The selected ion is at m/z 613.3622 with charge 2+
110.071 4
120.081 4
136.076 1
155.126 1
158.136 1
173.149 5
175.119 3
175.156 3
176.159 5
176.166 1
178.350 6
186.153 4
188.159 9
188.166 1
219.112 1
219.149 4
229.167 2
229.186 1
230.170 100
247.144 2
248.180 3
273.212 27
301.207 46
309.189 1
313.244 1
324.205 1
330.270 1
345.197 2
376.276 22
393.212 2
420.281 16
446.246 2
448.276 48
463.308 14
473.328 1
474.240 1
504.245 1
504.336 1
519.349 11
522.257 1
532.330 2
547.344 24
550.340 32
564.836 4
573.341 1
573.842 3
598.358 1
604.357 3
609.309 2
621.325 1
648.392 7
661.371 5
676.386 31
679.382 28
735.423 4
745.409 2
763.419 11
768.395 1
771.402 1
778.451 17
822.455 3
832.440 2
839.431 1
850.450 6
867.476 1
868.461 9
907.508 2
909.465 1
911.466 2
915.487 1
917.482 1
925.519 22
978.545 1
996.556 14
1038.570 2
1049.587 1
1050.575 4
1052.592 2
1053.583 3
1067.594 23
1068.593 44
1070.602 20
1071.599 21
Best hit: [TMT6plex]-AFVESSK[TMT6plex]
Reliability: high, 99%
Mods: a TMT 6/10/11-plex tag on the N-terminus and a TMT 6/10/11-plex tag on K7
Elemental formula: C50[13C]8H94N10[15N]2O16
Theoretical neutral mass: 1224.7120 Da
Matched intensity: 68%
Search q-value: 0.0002
Measured neutral mass: 1224.710 Da
Order not shown by the fragments: none
Peaks accounted for: 120.081 is F immonium, 219.149 is internal-FV-CO, 230.170 is whole tag, 247.144 is internal-FV, 273.212 is a1, 301.207 is b1, 376.276 is y1, 420.281 is a2, 448.276 is b2, 463.308 is y2, 519.349 is a3, 532.330 is y3-H2O, 547.344 is b3, 550.340 is y3, 604.357 is prec-H2O^2, 648.392 is a4, 661.371 is y4-H2O, 676.386 is b4, 679.382 is y4, 735.423 is a5, 745.409 is b5-H2O, 763.419 is b5, 778.451 is y5, 822.455 is a6, 832.440 is b6-H2O, 850.450 is b6, 907.508 is y6-H2O, 925.519 is y6

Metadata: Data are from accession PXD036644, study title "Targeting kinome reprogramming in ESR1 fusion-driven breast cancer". The study covers Homo sapiens and Mus musculus. Conditions of this sample: material: patient-derived xenograft tumor; clinical group: ER-positive breast cancer; fraction: 05. The digest was prepared with trypsin. The instrument was LTQ Orbitrap, and the fragmentation method was HCD.